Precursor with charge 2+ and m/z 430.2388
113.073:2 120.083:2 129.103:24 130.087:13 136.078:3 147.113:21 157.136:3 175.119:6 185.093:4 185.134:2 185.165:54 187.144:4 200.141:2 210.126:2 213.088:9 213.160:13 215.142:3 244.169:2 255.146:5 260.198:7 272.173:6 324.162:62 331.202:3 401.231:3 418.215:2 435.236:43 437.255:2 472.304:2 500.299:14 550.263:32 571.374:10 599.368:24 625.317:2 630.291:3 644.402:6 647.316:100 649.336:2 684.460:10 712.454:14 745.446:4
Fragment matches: {"y1": 175.119, "y2": 272.173, "y3": 435.236, "y4": 550.263, "y5": 647.316, "y5^2": 324.162, "b2": 213.160, "y2-17": 255.146, "y5-17": 630.291, "a2": 185.165, "int(PD-28)": 185.093, "int(PD)": 213.088, "immonium Y": 136.078}
Sequence: VIPDYPR
Est. probability: 98%
Also possible: none
Modifications: none | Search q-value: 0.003 | Neutral mass: 858.463 Da

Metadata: In terms of species, the sample is from Desulfofundulus sp. TPOSR. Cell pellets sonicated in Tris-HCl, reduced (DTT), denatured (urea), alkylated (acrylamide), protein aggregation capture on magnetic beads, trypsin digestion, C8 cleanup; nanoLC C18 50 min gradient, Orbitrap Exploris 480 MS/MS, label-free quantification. Experimental condition: strain: TPOSR (DSM 110707); genome: GCF_011393055.1; material: cells; treatment: lactate (20 mM) as electron donor; time: mid-exponential phase. Peptides were generated by digestion with trypsin. MS/MS on Orbitrap Exploris 480, fragmentation by HCD.